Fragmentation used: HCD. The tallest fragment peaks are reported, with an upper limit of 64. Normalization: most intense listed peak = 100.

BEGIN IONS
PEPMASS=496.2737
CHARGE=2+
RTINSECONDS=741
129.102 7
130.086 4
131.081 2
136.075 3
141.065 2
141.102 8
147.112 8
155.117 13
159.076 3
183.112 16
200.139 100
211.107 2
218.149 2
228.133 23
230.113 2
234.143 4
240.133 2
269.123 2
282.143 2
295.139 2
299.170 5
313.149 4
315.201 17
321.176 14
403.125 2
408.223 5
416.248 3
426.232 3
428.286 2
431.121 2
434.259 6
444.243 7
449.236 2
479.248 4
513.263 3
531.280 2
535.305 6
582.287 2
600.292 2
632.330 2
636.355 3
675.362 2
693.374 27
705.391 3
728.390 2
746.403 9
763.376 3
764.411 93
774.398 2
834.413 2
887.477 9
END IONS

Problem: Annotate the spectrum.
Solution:
147.112	y1 +K
234.143	y2 +S
321.176	y3 +S
434.259	y4 +L
535.305	y5 +T
636.355	y6 +T
693.374	y7 +G
764.411	y8 +A
228.133	b2 +NI
299.170	b3 +A
129.102	y1-H2O
130.086	y1-NH3
416.248	y4-H2O
675.362	y7-H2O
746.403	y8-H2O
211.107	b2-NH3
282.143	b3-NH3
200.139	a2
131.081	int(GT-CO)
141.065	int(GT-H2O)
159.076	int(GT)
230.113	int(AGT)

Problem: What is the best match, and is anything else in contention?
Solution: NIAGTTLSSK
Chance of being right: 0.99
Close rivals: n/a

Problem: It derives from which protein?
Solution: T-complex protein 1 subunit beta (CCT2, P78371), residues 161 to 170.

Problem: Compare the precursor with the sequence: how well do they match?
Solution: Computed m/z 496.2746, giving -1.7 ppm error.